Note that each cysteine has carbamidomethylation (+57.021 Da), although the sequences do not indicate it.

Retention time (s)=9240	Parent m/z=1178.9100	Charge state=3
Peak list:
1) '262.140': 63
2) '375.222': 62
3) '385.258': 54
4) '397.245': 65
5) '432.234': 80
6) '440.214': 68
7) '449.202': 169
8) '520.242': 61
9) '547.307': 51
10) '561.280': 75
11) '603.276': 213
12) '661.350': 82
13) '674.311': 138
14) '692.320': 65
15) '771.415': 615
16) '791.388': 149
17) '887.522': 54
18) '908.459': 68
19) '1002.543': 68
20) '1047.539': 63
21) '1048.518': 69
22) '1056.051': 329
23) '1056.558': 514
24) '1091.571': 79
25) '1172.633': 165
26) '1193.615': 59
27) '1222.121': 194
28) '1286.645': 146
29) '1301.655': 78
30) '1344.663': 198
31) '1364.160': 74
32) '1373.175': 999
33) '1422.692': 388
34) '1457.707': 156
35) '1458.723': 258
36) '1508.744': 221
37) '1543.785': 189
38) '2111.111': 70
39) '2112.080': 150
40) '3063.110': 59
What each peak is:
262.140 y2
375.222 y3
449.202 b4
520.242 b5
547.307 y5
603.276 b6-H2O
661.350 y6
674.311 b7-H2O
692.320 b7
791.388 b8
887.522 y8
1002.543 y9
1047.539 y19-NH3^2
1056.051 y19^2
1056.558 y19^2 13C
1091.571 y20^2
1172.633 y11
1193.615 y22^2
1222.121 y23^2
1286.645 y24^2
1364.160 y26-NH3^2
1457.707 y28^2
1543.785 y30^2
2111.111 y19
Candidates:
  YGLDATAVGDEGGFAPNIQDNKEGLDLLNTAIDK (confidence 99%)
Modified residues: none | Monoisotopic mass: 3533.7162 Da | Cleavages seen: 17 of 33 | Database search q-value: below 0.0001 | From protein: Enolase (enol-1, Q27527) | Observed mass: 3533.708 Da | Residues whose order the peaks leave open: Y1-D4, G9-D10, G13-F14, P16-E23, G24-L25, T30-A31, D33-K34

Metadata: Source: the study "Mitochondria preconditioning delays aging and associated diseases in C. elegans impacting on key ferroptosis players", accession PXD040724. Sample: Caenorhabditis elegans. For digestion, trypsin was used. The experiment used Q Exactive as its mass spectrometer.